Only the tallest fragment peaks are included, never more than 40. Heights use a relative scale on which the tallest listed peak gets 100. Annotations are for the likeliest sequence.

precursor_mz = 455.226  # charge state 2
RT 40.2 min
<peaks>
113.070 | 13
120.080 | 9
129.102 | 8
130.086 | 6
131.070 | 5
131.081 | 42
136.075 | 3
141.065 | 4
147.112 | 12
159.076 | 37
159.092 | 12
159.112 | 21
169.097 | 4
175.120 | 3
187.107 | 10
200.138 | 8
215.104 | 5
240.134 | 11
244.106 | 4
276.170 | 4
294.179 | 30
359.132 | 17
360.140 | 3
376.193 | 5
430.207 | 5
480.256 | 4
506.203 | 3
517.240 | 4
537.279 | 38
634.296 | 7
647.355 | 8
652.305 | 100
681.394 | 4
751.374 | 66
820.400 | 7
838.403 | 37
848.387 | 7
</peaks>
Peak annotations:
147.112 → y1
294.179 → y2
480.256 → y3
537.279 → y4
652.305 → y5
751.374 → y6
376.193 → y6 2+
838.403 → y7
159.076 → b2
129.102 → y1-H2O
130.086 → y1-NH3
276.170 → y2-H2O
634.296 → y5-H2O
820.400 → y7-H2O
141.065 → b2-H2O
240.134 → b3-H2O
131.081 → a2
159.112 → SV-CO internal
169.097 → SV-H2O internal
187.107 → SV internal
215.104 → VD internal
244.106 → GW internal
359.132 → DGW internal
506.203 → DGWF internal
120.080 → immonium F
159.092 → immonium W
First choice: ASVDGWFK
Match confidence: 0.99
Close rivals: -
Modifications: none | Calculated mass: 908.4392 Da | Explained intensity: 89% | Cleavages seen: 7 of 7 | Protein match: Protein kinase C beta type (PRKCB, P05771)

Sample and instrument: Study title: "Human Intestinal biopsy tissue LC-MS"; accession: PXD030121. Origin (species): Homo sapiens. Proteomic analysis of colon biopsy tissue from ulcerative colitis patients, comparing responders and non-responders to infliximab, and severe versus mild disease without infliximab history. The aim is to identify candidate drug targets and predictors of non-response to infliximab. Sample conditions: material: colon biopsy tissue; clinical group: severe ulcerative colitis; treatment: none (no infliximab history). Digestion enzyme: trypsin. Instrument and fragmentation method: Orbitrap Exploris 480, HCD.